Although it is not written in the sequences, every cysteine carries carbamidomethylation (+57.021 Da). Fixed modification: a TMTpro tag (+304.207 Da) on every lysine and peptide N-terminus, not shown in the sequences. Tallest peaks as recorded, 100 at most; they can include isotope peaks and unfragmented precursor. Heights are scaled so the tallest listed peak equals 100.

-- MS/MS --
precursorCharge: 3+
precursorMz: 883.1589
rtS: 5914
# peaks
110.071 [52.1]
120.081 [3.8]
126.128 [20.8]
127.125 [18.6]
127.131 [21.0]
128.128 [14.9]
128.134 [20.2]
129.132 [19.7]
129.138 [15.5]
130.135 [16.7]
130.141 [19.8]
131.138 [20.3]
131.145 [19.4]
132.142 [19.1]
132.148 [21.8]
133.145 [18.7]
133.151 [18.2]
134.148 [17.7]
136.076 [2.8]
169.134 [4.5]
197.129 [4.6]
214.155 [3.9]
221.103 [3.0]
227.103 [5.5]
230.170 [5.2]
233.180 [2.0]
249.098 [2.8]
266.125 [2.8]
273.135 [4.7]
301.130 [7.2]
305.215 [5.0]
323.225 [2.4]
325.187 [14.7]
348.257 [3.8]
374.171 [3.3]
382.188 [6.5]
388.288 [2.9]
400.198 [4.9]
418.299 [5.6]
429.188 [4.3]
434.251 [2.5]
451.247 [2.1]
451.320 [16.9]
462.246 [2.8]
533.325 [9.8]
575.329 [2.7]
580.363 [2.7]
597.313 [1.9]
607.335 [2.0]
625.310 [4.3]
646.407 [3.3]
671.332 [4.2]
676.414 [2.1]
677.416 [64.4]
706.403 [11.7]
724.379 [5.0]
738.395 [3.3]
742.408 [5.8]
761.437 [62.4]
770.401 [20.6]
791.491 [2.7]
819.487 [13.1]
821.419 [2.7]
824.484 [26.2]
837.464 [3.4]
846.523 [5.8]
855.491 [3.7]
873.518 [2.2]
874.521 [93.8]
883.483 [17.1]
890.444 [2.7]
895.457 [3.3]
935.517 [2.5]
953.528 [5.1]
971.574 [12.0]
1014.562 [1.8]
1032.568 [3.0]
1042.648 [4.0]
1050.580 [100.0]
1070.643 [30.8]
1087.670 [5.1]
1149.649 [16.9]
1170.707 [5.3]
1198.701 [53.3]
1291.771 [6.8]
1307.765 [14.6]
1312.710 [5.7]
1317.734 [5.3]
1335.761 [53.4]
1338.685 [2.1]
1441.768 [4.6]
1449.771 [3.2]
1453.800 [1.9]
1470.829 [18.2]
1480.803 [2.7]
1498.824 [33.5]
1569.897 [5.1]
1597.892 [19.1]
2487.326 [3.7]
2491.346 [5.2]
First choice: LDLDLPVQHYVPEFPEK
Reliability: very high, 99%
Molecular formula: C112[13C]14H193N23[15N]4O34
Theoretical neutral mass: 2646.4554 Da
Precursor mass error: -0.2 ppm
Backbone bonds with an ion: 16 of 16
Source protein: Serine beta-lactamase-like protein LACTB, mitochondrial (Lactb, D3ZFJ6)
Position in protein: 181-197
Explained peaks: 1050.58 y6, 874.52 b5, 677.42 y3, 761.44 b4, 1335.76 b9, 1198.70 b8, 110.07 Imm-H, 1498.82 b10, 1070.64 b7, 824.48 y4, 132.15 reporter, 127.13 reporter, 126.13 reporter, 131.14 reporter, 128.13 reporter, 130.14 reporter, 129.13 reporter, 131.15 reporter, 1597.89 b11, 132.14 reporter, 133.15 reporter, 127.13 reporter, 133.15 reporter, 1470.83 a10, 134.15 reporter, 451.32 y1, 1149.65 y7, 130.14 reporter, 129.14 reporter, 128.13 reporter, 325.19 int PVQ, 1307.77 a9, 971.57 b6, 533.33 b2, 301.13 int HY, 846.52 a5, 1312.71 y8, 418.30 b1, 227.10 int PE, 1170.71 a8, 953.53 y5, 1569.90 a11, 305.22 intact tag, 724.38 int PVQHYV, 400.20 int HYV, 273.14 int HY-CO, 197.13 int PV, 169.13 int PV-CO, 625.31 int PVQHY, 429.19 int QHY, 1042.65 a7, 120.08 Imm-F, 646.41 b3, 374.17 int PEF, 1449.77 y9, 1032.57 y6-H2O, 462.25 int PVQH, 136.08 Imm-Y, 266.13 int QH, 575.33 y7++, 580.36 y2, 1480.80 b10-H2O, 935.52 y5-H2O

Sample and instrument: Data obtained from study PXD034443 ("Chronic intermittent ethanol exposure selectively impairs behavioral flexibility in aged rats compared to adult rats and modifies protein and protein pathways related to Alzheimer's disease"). The sample derives from Rattus norvegicus. The sample: material: hippocampus; time: young adult (8 weeks old at start); tmt mix: ethanol gavage and water gavage rats; fraction: 3. The sample was digested using trypsin. The spectra were recorded on Q Exactive HF.